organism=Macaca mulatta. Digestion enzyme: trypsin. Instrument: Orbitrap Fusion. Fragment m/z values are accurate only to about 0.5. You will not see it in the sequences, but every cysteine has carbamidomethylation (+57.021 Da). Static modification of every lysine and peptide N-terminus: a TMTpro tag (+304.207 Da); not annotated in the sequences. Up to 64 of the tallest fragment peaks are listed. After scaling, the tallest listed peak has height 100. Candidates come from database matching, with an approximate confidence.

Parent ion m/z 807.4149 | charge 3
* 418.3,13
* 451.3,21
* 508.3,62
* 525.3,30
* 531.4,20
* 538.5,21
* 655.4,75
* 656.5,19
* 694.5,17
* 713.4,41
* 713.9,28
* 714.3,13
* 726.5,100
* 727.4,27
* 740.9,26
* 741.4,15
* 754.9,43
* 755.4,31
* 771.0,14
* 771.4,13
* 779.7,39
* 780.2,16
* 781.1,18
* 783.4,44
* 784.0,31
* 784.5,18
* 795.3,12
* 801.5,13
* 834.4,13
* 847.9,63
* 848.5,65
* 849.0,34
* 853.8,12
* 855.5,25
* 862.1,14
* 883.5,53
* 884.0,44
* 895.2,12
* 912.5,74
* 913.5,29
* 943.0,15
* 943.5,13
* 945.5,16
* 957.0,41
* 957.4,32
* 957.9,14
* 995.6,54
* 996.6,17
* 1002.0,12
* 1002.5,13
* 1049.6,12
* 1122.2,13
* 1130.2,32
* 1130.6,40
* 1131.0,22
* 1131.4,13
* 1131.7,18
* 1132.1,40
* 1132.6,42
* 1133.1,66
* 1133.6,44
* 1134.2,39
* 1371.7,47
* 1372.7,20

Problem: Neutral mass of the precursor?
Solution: Neutral mass: 2419.223 Da; formula: (m/z − 1.00728) × 3.

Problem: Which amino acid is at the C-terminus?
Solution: K (lysine).

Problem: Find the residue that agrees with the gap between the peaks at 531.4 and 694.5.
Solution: A difference of 163.1 is observed; it matches tyrosine (Y), residue mass 163.1.

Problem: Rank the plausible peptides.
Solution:
  LIYWDCTDHGEAFGK (prob. 0.99)

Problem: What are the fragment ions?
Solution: 418.3 [b1]; 451.3 [y1]; 508.3 [y2]; 525.3 [y7++]; 531.4 [b2]; 655.4 [y3]; 656.5 [y3 M+1]; 694.5 [b3]; 713.4 [y10++]; 726.5 [y4]; 727.4 [y4 M+1]; 754.9 [b9++]; 771.0 [y11++]; 783.4 [b10++]; 801.5 [prec-H2O+++]; 847.9 [b11++]; 855.5 [y5]; 883.5 [b12++]; 912.5 [y6]; 913.5 [y6 M+1]; 945.5 [y13++]; 957.0 [b13++]; 995.6 [b5]; 996.6 [b5 M+1]; 1002.0 [y14++]; 1049.6 [y7]; 1371.7 [b8]; 1372.7 [b8 M+1]

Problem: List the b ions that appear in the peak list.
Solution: b1, b2, b3, b5, b8, b9, b10, b11, b12 and b13.